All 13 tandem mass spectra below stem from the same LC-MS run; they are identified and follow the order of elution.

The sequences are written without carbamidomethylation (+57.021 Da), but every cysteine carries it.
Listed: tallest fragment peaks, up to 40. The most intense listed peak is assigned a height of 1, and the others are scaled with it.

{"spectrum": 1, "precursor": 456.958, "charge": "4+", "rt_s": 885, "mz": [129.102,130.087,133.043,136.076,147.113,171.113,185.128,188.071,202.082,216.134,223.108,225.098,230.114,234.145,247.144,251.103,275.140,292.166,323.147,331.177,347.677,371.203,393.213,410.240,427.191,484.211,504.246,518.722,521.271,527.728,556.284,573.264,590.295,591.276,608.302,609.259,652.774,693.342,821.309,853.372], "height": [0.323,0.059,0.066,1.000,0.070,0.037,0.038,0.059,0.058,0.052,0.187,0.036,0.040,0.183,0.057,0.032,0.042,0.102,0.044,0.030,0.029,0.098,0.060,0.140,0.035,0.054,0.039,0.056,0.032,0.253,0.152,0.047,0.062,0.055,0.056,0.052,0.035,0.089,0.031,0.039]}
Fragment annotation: 129.102 y1-H2O, 130.087 y1-NH3, 133.043 imm. C(cam), 136.076 imm. Y, 147.113 y1, 202.082 internal SN, 216.134 y2-H2O, 223.108 internal SY-CO, 225.098 internal HS, 230.114 internal TQ, 234.145 y2, 251.103 internal SY, 275.140 b2-NH3, 292.166 b2, 323.147 y8(3+), 371.203 y3, 393.213 b3, 427.191 y7(2+), 484.211 y8(2+), 504.246 b4-NH3, 518.722 y9-H2O(2+), 521.271 b4, 527.728 y9(2+), 556.284 y5, 590.295 b5-H2O, 591.276 b5-NH3, 608.302 b5, 609.259 y10(2+), 652.774 y11(2+), 693.342 y6, 853.372 y7
Sequence: KYTQSYSNCHGQHSK
Probability: 99%

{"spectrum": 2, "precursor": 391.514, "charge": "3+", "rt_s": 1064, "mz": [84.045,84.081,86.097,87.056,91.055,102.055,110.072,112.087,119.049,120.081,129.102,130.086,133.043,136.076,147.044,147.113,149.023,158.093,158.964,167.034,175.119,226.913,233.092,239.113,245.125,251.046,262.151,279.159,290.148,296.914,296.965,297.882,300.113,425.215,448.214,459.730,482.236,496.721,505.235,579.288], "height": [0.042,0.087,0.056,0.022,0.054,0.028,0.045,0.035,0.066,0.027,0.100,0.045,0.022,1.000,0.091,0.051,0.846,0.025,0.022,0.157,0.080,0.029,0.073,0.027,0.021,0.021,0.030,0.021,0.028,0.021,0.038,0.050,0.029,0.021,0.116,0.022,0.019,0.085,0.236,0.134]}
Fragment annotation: 87.056 imm. N, 112.087 imm. R-NH3, 133.043 imm. C(cam), 136.076 imm. Y, 158.093 y1-NH3, 175.119 y1, 245.125 y2-NH3, 262.151 y2, 290.148 y5(2+), 425.215 y3, 448.214 y7(2+), 482.236 y4, 496.721 y8-NH3(2+), 505.235 y8(2+), 579.288 y5
Sequence: YNCRPGYSR
Probability: 99%

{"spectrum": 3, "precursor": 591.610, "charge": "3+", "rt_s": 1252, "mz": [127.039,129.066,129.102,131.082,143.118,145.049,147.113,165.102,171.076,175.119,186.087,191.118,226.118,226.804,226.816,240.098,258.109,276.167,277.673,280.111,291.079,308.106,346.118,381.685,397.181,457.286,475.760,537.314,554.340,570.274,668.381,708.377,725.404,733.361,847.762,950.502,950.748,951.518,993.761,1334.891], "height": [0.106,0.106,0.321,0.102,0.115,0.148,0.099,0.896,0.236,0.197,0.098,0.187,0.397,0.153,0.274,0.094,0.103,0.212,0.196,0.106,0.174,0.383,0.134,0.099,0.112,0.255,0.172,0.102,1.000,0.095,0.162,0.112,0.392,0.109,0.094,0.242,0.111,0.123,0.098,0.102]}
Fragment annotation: 129.102 y1-H2O, 147.113 y1, 186.087 internal GQ, 226.118 internal PQ, 277.673 y5(2+), 280.111 a2, 308.106 b2, 346.118 internal CGQ, 397.181 internal PQGN, 457.286 y4, 475.760 y9(2+), 537.314 y5-NH3, 554.340 y5, 668.381 y6, 708.377 y7-NH3, 725.404 y7, 733.361 y14(2+)
Sequence: FCGQQDSPQGNPPGRK
Probability: 90%

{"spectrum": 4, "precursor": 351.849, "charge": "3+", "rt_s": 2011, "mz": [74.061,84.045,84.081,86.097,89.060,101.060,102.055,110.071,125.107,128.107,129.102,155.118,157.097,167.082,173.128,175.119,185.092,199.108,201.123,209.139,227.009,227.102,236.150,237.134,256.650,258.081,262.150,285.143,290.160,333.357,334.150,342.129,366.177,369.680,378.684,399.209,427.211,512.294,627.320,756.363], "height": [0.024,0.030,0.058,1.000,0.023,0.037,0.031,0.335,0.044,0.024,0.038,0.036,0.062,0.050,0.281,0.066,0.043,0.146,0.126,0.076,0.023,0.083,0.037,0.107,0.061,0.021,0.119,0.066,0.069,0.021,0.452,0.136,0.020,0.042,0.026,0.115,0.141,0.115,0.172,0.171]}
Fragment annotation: 84.045 imm. E-H2O, 86.097 imm. L/I, 102.055 imm. E, 110.071 imm. H, 157.097 internal SP-CO, 167.082 internal SP-H2O, 173.128 a2, 175.119 y1, 185.092 internal SP, 199.108 internal PE-CO, 201.123 b2, 227.102 internal PE, 256.650 y4(2+), 262.150 y2, 285.143 y7(3+), 342.129 internal PED, 366.177 internal DIH, 369.680 y6-H2O(2+), 378.684 y6(2+), 399.209 y3, 512.294 y4, 627.320 y5, 756.363 y6
Sequence: LSPEDIHSR
Probability: 99%

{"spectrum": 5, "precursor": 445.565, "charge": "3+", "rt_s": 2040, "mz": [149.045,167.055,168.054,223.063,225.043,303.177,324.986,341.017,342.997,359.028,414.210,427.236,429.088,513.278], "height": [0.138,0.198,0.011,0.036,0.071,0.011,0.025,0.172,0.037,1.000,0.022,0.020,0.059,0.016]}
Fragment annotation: 303.177 y2, 414.210 b3, 513.278 b4
Sequence: RQEVLDQYQR
Probability: 90%

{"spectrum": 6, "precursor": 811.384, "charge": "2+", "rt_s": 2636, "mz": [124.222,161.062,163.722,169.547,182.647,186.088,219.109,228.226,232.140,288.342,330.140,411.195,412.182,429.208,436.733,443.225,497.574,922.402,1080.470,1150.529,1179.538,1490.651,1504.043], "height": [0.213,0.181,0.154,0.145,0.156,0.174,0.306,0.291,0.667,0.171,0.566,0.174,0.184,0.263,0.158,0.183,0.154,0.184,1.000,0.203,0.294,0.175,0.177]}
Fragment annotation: 186.088 internal GQ, 232.140 y2, 330.140 y3-NH3, 443.225 b5, 922.402 y9, 1080.470 y11, 1179.538 y12, 1490.651 y16-H2O
Sequence: ISGGQVGTGCGTLSDGR
Probability: 90%

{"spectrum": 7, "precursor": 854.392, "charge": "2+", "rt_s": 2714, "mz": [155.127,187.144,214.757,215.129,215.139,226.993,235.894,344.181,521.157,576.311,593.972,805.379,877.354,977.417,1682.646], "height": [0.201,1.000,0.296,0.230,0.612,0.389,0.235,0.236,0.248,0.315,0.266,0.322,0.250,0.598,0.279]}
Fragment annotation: 187.144 a2, 215.139 b2, 344.181 b3, 576.311 y6, 805.379 y9, 977.417 y11
Sequence: TLESGSGVGDGGDSGSGLR
Probability: 90%

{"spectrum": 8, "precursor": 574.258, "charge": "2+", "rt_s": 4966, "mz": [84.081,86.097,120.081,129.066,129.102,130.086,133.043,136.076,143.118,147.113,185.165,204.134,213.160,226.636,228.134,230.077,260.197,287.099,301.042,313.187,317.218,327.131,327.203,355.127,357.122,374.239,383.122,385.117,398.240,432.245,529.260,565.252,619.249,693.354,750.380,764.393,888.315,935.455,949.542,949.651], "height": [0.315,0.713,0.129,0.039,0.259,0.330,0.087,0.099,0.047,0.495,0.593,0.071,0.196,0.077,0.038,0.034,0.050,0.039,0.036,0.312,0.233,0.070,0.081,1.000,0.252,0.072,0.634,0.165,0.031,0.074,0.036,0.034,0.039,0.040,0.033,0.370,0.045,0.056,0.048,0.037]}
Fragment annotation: 84.081 imm. K-NH3, 86.097 imm. L/I, 120.081 imm. F, 129.102 y1-H2O, 130.086 y1-NH3, 133.043 imm. C(cam), 136.076 imm. Y, 147.113 y1, 260.197 y2, 565.252 precursor-H2O(2+), 888.315 b7
Sequence: QCSFSDYLK
Probability: 85%
Alternative assignments: something unlisted 15%

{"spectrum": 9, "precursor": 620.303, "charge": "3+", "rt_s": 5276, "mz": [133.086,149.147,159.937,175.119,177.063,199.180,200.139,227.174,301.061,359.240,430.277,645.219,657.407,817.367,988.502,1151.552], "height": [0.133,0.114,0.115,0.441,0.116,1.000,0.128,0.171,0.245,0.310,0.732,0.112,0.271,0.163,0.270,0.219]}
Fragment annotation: 175.119 y1, 199.180 a2, 227.174 b2, 359.240 y3, 430.277 y4, 657.407 y6, 988.502 y9
Sequence: LIDNDHYDSENIAAIR
Probability: 90%

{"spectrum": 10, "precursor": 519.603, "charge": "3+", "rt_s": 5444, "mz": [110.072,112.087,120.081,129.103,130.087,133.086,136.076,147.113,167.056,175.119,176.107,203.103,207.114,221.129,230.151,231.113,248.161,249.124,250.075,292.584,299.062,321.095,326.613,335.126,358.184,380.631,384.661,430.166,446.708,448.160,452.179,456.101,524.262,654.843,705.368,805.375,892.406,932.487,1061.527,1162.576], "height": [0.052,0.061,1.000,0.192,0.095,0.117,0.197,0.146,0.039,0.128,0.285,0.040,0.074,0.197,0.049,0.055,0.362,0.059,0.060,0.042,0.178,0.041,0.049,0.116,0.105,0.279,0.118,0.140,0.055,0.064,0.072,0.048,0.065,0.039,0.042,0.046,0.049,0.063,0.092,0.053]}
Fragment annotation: 112.087 imm. R-NH3, 120.081 imm. F, 129.103 y1-H2O, 130.087 y1-NH3, 136.076 imm. Y, 147.113 y1, 221.129 a2, 230.151 y2-H2O, 231.113 b2-H2O, 248.161 y2, 249.124 b2, 654.843 y11(2+), 705.368 y12(2+)
Sequence: FTEGVYRVELDTK
Probability: 90%

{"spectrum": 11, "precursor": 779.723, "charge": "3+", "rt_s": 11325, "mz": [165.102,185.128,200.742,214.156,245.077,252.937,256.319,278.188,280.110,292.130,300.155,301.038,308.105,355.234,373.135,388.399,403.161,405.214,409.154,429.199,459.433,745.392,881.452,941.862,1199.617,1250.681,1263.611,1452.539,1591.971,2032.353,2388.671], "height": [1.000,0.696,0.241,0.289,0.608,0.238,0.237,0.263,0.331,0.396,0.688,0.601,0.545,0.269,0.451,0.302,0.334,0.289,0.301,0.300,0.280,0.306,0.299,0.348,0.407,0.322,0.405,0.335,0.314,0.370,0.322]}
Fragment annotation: 185.128 b2, 300.155 b3, 355.234 internal QLL, 373.135 internal DEQ, 405.214 internal YQL, 429.199 b4, 745.392 y13(2+), 881.452 y7, 1199.617 y11-CH4SO, 1263.611 y11
Sequence: LADEQYQLLSSAHAVEM[Oxidation]FLR
Probability: 90%

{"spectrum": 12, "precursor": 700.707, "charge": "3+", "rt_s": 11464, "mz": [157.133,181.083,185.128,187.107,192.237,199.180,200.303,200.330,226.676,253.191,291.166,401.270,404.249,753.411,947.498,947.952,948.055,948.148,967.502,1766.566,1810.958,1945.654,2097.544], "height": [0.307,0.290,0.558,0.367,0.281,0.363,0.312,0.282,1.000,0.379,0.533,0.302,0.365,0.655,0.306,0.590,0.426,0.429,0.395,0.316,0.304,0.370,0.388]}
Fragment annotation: 157.133 a2, 185.128 b2, 291.166 y3, 404.249 y4, 753.411 y7, 967.502 y9
Sequence: ALILCGGYSVVDVTTFIGSK
Probability: 90%

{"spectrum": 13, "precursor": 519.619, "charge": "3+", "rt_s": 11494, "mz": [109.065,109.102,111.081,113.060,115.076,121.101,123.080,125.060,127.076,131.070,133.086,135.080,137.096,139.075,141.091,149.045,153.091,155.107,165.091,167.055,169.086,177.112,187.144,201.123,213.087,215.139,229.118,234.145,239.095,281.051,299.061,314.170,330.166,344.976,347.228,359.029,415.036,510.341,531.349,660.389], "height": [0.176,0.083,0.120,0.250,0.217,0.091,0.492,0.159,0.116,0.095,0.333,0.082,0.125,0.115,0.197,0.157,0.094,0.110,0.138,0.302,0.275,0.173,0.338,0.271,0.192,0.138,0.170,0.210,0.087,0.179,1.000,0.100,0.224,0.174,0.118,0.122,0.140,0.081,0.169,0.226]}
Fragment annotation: 109.065 y2-NH3(2+), 187.144 a2, 215.139 b2, 234.145 y2, 314.170 internal IEA, 330.166 b3, 347.228 y3, 531.349 y5, 660.389 y6
Sequence: TIDIEPDIEALLSK
Probability: 90%

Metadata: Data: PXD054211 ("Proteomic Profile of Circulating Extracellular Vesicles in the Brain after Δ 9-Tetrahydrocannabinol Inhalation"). Sample organism: Rattus norvegicus. The study asks whether inhaled delta-9-tetrahydrocannabinol (THC) changes the protein cargo of extracellular vesicles circulating in rat cerebrospinal fluid. Male and female rats received acute (single 1 h session) or chronic (14 days) aerosolized THC or vehicle; CSF from 3 rats of the same sex and treatment was pooled per sample and EVs were analysed by label-free proteomics. The protein sample was treated with trypsin for digestion. Instrument of acquisition: Q Exactive HF-X.